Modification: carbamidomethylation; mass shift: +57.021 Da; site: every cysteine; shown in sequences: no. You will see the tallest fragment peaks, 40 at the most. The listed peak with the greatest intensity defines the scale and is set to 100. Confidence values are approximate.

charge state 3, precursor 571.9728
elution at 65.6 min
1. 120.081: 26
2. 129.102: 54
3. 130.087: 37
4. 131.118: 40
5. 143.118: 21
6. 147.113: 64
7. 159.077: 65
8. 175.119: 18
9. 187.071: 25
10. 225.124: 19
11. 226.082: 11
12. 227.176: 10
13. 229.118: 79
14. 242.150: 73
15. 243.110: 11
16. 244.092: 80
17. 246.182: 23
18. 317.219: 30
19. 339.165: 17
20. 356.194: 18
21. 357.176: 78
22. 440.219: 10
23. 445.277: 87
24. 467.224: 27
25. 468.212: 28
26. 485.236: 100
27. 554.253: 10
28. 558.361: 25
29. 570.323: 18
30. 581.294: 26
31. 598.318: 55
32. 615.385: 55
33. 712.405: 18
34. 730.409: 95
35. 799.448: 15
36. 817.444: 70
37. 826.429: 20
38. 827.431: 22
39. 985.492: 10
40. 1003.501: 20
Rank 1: LQNEILDASN[Deamidated]GLGAAVK [high]
Calculated monoisotopic mass: 1712.8945 Da; Precursor mass error: +1.2 ppm; Matched intensity: 90%; Backbone bonds with an ion: 14 of 16; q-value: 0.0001
What each peak is: 129.102 is y1-H2O | 130.087 is y1-NH3 | 147.113 is y1 | 159.077 is internal AS | 187.071 is internal DA | 225.124 is b2-NH3 | 226.082 is internal NE-H2O | 227.176 is internal IL | 229.118 is internal LD | 242.150 is b2 | 243.110 is internal QN | 244.092 is internal NE | 246.182 is y2 | 317.219 is y3 | 339.165 is b3-NH3 | 356.194 is b3 | 357.176 is internal NEI | 445.277 is y5 | 467.224 is b4-H2O | 468.212 is b4-NH3 | 485.236 is b4 | 558.361 is y6 | 570.323 is a5 | 581.294 is b5-NH3 | 598.318 is b5 | 615.385 is y7 | 730.409 is y8 | 817.444 is y9 | 826.429 is b7 | 827.431 is b7 13C | 985.492 is y11-H2O | 1003.501 is y11

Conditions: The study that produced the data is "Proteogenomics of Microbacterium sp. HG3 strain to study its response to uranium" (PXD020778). The sample was sourced from Microbacterium sp. Sample details: strain: HG3. Protein digestion was performed with trypsin. Measured on Q Exactive HF.